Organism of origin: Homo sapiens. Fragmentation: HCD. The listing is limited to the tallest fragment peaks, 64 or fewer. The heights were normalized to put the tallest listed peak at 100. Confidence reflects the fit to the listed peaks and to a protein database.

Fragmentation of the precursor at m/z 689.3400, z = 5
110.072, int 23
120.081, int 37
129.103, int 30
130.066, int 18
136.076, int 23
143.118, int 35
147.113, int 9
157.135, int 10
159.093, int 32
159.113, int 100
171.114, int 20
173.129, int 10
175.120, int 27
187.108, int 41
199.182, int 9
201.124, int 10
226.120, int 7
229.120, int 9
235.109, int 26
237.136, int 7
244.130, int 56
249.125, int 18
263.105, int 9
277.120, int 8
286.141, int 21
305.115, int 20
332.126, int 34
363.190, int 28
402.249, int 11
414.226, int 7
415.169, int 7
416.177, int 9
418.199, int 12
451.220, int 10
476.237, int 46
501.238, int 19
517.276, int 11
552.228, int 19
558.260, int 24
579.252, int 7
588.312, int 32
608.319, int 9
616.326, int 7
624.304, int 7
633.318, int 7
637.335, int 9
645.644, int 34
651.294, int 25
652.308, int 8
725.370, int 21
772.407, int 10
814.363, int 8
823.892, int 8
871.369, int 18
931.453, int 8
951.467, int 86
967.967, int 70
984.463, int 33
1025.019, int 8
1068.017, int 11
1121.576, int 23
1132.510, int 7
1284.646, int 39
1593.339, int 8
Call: KPYGPM(ox)SVGLDFSLPGMEHVYGIPEHADNLR (prob. 90%)
Elemental formula: C154H232N40O46S2
Source protein: Neutral alpha-glucosidase AB (GANAB, Q14697)
Location: 237-267
Observed mass: 3441.664 Da
Assigned peaks:
- 110.072: Imm-H
- 120.081: Imm-F
- 136.076: Imm-Y
- 175.120: y1+
- 226.120: int. SVG-H2O
- 244.130: int. SVG
- 286.141: int. GLD
- 363.190: y6++
- 402.249: y3+
- 415.169: int. PGME
- 476.237: y8++
- 517.276: y4+
- 552.228: int. PGMEH
- 588.312: y5+
- 645.644: y17+++
- 651.294: int. PGMEHV
- 725.370: y6+
- 951.467: y8+
- 967.967: y17++
- 1068.017: y19++
- 1121.576: y10+
- 1284.646: y11+